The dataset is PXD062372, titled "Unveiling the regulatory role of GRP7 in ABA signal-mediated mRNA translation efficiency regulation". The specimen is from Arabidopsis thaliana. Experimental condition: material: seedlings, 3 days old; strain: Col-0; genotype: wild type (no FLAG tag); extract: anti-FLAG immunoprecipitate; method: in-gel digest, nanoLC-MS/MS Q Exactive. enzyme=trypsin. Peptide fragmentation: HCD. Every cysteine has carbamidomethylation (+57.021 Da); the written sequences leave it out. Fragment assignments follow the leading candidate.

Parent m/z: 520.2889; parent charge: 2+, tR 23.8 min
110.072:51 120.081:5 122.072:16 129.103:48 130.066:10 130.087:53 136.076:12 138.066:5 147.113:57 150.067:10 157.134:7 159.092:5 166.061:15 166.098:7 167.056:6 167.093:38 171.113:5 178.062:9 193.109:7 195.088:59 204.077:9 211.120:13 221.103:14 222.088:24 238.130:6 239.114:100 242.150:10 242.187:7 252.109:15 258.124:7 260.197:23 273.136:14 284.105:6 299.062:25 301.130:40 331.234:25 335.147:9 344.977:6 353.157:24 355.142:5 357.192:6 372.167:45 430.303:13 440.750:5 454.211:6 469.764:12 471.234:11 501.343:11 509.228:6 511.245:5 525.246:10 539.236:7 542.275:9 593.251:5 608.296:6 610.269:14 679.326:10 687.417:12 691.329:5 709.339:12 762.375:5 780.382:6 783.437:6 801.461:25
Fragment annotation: 147.11 -> y1 | 260.20 -> y2 | 331.23 -> y3 | 430.30 -> y4 | 501.34 -> y5 | 687.42 -> y6 | 801.46 -> y7 | 469.76 -> y8^2 | 239.11 -> b2 | 353.16 -> b3 | 539.24 -> b4 | 610.27 -> b5 | 709.34 -> b6 | 780.38 -> b7 | 129.10 -> y1-18 | 130.09 -> y1-17 | 242.19 -> y2-18 | 221.10 -> b2-18 | 335.15 -> b3-18 | 593.25 -> b5-17 | 691.33 -> b6-18 | 762.38 -> b7-18 | 211.12 -> a2 | 511.25 -> a4 | 171.11 -> AV internal | 242.15 -> AVA internal | 252.11 -> HN internal | 258.12 -> WA internal | 273.14 -> NW-28 internal | 301.13 -> NW internal | 357.19 -> WAV internal | 372.17 -> NWA internal | 471.23 -> NWAV internal | 509.23 -> HNWA internal | 110.07 -> immonium H | 159.09 -> immonium W
Suggested sequence: THNWAVALK
Probability: 0.99
Next best: none
Molecular formula: C48H74N14O12
Calculated monoisotopic mass: 1038.5611 Da
Matched intensity: 68%
Bond coverage: 8 of 8
Neutral mass: 1038.563 Da